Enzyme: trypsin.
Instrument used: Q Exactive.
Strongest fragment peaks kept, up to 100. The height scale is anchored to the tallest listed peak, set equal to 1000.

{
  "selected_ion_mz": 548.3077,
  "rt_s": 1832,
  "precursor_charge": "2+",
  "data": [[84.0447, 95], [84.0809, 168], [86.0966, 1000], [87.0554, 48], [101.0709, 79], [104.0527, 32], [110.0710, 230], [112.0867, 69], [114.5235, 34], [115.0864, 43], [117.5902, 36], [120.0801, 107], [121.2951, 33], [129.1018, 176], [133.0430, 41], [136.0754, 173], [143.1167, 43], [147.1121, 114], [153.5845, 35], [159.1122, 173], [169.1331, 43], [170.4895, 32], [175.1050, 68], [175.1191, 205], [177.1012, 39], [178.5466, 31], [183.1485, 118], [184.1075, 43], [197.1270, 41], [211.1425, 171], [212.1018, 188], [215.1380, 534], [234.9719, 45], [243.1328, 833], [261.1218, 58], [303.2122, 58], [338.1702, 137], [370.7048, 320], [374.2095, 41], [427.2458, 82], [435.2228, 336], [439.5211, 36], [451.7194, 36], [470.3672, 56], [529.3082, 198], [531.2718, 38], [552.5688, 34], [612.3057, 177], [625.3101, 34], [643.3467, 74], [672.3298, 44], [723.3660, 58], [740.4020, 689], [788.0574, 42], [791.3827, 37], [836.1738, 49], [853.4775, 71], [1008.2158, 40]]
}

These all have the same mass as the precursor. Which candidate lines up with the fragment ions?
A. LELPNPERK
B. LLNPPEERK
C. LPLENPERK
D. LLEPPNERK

A, peptide LELPNPERK.

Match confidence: 0.99
Labelled peaks:
147.11  y1
303.21  y2
529.31  y4
643.35  y5
740.40  y6
370.70  y6(2+)
853.48  y7
427.25  y7(2+)
243.13  b2
129.10  y1-18
215.14  a2
183.15  int. LP-28
184.11  int. PN-28
211.14  int. LP
212.10  int. PN
84.04  immonium E-18
84.08  immonium K-17
86.10  immonium L/I
87.06  immonium N
112.09  immonium R-17